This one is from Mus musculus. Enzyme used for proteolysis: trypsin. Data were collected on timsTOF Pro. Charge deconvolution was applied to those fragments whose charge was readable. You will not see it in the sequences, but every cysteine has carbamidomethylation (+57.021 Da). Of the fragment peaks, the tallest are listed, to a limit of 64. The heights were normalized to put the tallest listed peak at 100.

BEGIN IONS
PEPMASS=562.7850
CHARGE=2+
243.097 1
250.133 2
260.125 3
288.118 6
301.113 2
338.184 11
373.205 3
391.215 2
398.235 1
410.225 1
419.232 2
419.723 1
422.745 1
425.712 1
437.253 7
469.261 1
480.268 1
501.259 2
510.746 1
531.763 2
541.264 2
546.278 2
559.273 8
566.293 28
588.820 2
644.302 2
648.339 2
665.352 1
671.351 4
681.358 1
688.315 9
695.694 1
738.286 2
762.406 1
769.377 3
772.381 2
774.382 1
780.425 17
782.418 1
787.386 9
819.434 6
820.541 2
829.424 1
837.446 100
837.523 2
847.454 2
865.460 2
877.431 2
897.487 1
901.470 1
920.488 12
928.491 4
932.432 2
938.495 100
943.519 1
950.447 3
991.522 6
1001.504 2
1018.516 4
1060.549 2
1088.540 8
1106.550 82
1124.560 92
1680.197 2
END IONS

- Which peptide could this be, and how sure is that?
  DATGK(+86.04)EVYR
Reliability: 90%

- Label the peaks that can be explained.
  938.50 y7
837.45 y6
1124.56 p
566.29 y4
780.43 y5
920.49 y7-H2O
338.18 y2
688.32 b6
787.39 b7
559.27 b5
437.25 y3
991.52 y8-H2O
819.43 y6-H2O
288.12 b3
950.45 b8
260.13 a3
373.21 int TGK(+86.04)
769.38 b7-H2O
932.43 b8-H2O
419.23 y6²⁺
541.26 b5-H2O
410.23 y6-H2O²⁺